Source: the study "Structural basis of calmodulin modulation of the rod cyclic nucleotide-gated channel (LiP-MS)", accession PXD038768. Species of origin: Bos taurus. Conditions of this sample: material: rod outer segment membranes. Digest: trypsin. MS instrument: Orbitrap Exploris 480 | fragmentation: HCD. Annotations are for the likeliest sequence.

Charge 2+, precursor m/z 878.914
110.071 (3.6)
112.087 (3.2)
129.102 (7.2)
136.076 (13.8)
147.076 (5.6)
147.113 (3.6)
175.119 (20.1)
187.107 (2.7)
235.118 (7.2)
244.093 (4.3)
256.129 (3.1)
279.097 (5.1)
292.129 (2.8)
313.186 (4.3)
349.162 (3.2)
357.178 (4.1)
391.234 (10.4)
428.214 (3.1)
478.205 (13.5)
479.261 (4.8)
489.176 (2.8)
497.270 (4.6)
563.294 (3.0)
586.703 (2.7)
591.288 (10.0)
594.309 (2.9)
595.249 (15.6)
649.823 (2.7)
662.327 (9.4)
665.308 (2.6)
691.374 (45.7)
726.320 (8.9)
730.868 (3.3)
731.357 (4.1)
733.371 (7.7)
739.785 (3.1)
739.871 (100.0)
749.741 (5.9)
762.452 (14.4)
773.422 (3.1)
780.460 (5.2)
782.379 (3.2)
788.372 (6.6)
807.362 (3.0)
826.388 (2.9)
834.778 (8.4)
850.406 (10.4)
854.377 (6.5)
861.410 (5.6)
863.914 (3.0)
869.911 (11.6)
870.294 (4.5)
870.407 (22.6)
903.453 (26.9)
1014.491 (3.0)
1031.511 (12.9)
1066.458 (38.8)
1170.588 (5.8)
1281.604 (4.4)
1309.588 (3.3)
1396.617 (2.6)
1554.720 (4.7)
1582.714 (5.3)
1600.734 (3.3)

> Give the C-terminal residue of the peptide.
R, arginine.

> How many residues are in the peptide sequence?
The peptide is 15 residues long.

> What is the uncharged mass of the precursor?
1755.813 Da; that is (m/z − 1.00728) times 2.

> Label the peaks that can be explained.
112.087	Imm-R-NH3
136.076	Imm-Y
175.119	y1
187.107	int. VS
279.097	b2
292.129	int. YQ
594.309	y11++
649.823	y12-NH3++
691.374	y7
726.320	b5
730.868	y13-H2O++
731.357	y13-NH3++
739.871	y13++
788.372	y14-H2O++
826.388	a6
854.377	b6
869.911	precursor-H2O++
870.407	precursor-NH3++
903.453	y9
1014.491	y10-NH3
1031.511	y10
1066.458	b8
1170.588	y11-NH3
1309.588	b11
1396.617	b12
1554.720	a14
1582.714	b14

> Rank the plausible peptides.
YDYQRQPDSGVSSVR - almost certain, 99%